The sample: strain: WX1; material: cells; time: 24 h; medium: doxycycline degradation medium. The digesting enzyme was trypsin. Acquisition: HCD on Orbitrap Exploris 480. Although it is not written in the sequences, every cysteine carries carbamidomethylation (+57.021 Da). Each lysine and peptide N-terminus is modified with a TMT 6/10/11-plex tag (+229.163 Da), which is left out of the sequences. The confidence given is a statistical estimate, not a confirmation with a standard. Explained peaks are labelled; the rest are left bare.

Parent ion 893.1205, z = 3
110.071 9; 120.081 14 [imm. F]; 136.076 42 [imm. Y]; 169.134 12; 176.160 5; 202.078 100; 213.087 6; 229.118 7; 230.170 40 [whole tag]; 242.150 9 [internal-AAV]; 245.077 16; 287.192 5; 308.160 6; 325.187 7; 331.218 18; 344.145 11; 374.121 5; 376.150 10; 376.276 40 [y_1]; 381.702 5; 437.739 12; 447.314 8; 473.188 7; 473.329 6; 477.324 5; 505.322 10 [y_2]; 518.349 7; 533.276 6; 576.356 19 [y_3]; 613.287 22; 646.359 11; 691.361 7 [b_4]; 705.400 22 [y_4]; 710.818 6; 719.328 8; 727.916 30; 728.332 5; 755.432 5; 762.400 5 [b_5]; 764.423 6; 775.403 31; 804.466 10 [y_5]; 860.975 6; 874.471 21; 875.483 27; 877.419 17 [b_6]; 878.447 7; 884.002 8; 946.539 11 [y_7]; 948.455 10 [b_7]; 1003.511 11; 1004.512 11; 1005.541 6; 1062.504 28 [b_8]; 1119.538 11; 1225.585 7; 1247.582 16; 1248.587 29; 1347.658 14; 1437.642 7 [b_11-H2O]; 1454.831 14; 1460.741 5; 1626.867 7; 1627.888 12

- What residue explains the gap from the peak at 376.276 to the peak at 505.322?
  The interval measures 129.046 and matches glutamate (E), residue mass 129.043.

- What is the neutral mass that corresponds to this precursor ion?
  The m/z less the proton mass (1.00728), all multiplied by 3, is 2676.340 Da.

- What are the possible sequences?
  {"AQFDADANYETYLAAVEAEK": "99%"}